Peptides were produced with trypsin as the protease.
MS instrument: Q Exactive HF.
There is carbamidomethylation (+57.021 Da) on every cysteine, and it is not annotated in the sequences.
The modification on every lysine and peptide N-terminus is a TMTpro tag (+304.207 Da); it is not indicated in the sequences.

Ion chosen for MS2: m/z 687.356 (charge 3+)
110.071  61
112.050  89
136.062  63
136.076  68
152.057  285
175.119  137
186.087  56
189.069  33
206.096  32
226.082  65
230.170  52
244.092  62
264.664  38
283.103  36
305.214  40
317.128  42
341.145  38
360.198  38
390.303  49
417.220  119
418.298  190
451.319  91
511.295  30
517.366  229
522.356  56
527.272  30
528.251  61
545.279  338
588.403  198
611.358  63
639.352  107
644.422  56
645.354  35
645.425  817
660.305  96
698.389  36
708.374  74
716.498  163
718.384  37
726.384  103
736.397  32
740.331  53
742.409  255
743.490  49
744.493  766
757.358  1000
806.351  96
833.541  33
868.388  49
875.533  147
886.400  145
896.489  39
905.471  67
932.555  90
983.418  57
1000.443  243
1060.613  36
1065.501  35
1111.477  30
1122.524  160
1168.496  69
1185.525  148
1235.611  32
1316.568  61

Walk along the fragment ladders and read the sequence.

The precursor at m/z 687.356, charge 3+, has a neutral mass of 2059.046 Da.

y series read C-terminus first; origin at water plus a proton (19.018):
y1 175.119: +156.101 = R
y3 360.198: +185.079 = a gap that fits A + N, or G + Q (order open)
y4 417.220: +57.022 = G
y5 545.279: +128.059 = Q
y6 660.305: +115.026 = D
y7 757.358: +97.053 = P
y8 886.400: +129.042 = E
y9 1000.443: +114.043 = N
y11 1185.525: +185.082 = a gap that fits A + N, or G + Q (order open)
y12 1316.568: +131.043 = M
Whole peptide (MH+) minus the last y ion: 743.49 = a gap of unknown composition

b ions, from the N-terminus, starting at a proton (1.007):
b1 418.298: +417.291 = L/I with the terminal +304.21
b2 517.366: +99.068 = V
b3 588.403: +71.037 = A
b4 645.425: +57.022 = G
b5 744.493: +99.068 = V
b6 875.533: +131.040 = M
b7 932.555: +57.022 = G
b8 1060.613: +128.058 = Q

From these steps alone: LVAGVMGQNEPDQG<185.079>R. L is written for L/I.

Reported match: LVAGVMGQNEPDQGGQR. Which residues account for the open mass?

185.079 Da is GQ, whose residues add up to 185.080.
Peptide mass: 2059.044 Da (calculated).

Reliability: almost certain, 99%
Peak assignments:
y1+: 175.12
y3+: 360.20
y4+: 417.22
y5+: 545.28
y6+: 660.31
y7+: 757.36
y8+: 886.40
y9+: 1000.44
y11+: 1185.53
y12+: 1316.57
b1+: 418.30
b2+: 517.37
b3+: 588.40
b4+: 645.43
b5+: 744.49
b6+: 875.53
b7+: 932.56
b8+: 1060.61
y5-NH3+: 528.25
y7-NH3+: 740.33
y8-H2O+: 868.39
y9-NH3+: 983.42
y10-NH3+: 1111.48
y11-NH3+: 1168.50
a1+: 390.30
a5+: 716.50
internal GQ: 186.09
internal MG: 189.07
internal NE-H2O: 226.08
internal NE: 244.09
internal MGQ: 317.13
internal NEP: 341.15
cleaved tag: 305.21